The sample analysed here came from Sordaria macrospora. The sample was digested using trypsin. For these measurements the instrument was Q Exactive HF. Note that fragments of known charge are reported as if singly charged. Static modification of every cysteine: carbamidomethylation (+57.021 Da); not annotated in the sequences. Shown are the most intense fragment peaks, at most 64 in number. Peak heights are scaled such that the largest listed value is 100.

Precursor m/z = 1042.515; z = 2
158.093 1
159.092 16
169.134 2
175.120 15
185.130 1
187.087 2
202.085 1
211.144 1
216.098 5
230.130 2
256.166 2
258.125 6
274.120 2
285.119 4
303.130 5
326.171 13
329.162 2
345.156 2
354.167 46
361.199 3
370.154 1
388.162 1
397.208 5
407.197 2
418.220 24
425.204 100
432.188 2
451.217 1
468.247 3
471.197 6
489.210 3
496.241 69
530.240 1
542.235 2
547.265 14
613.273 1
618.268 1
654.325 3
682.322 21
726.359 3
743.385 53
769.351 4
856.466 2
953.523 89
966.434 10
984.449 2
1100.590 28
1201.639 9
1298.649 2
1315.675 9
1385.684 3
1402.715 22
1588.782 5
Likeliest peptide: (-17.03)-QEIAAWSNTFPLPVEGWR
Probability correct: 0.99
Elemental formula: C98H138N24O27
Explained intensity: 97%
Backbone bonds with an ion: 14 of 17
Source protein: Serine hydroxymethyltransferase (SMACR_03713, A0A8S9A4H1)
Order not shown by the fragments: Q1-I3, P13-V14
Peak identities: y1-NH3 158.093; imm W 159.092; y1 175.120; IA internal 185.130; SN internal 202.085; PL internal 211.144; NT internal 216.098; AW-CO internal 230.130; IAA internal 256.166; AW internal 258.125; WS internal 274.120; SNT-H2O internal 285.119; SNT internal 303.130; a3 326.171; AAW internal 329.162; AWS internal 345.156; b3 354.167; y2 361.199; WSN-H2O internal 370.154; WSN internal 388.162; a4 397.208; b4-H2O 407.197; y3 418.220; b4 425.204; a5 468.247; WSNT internal 489.210; b5 496.241; y4-NH3 530.240; y4 547.265; a6 654.325; b6 682.322; y6-NH3 726.359; y6 743.385; b7 769.351; y7 856.466; y8 953.523; b9-H2O 966.434; b9 984.449; y9 1100.590; y10 1201.639; y11-NH3 1298.649; y11 1315.675; y12-NH3 1385.684; y12 1402.715; y13 1588.782